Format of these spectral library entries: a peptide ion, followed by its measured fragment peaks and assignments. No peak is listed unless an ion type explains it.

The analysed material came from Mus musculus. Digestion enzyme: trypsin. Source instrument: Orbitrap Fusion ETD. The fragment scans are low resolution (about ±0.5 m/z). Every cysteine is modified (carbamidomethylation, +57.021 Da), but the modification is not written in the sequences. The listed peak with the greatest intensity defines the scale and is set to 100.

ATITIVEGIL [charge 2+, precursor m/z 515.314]
302.18 ... 4 y3+; 387.17 ... 3 b4+; 413.23 ... 2 y4-H2O+; 431.22 ... 59 y4+;
432.27 ... 11 y4+ M+1; 472.27 ... 2 a5+; 482.25 ... 38 b5-H2O+; 483.23 ... 10 b5-H2O+ M+1;
500.30 ... 66 b5+; 501.30 ... 22 b5+ M+1; 530.30 ... 100 y5+; 531.27 ... 31 y5+ M+1;
581.32 ... 16 b6-H2O+; 582.34 ... 5 b6-H2O+ M+1; 599.32 ... 53 b6+; 600.34 ... 22 b6+ M+1;
643.36 ... 5 y6+; 644.30 ... 2 y6+ M+1; 710.32 ... 2 b7-H2O+; 728.36 ... 11 b7+;
729.34 ... 5 b7+ M+1; 744.38 ... 4 y7+; 745.41 ... 3 y7+ M+1; 785.39 ... 5 b8+;
880.47 ... 6 b9-H2O+; 881.48 ... 3 b9-H2O+ M+1; 898.47 ... 33 b9+; 899.43 ... 19 b9+ M+1
Estimated confidence: very strong, 99%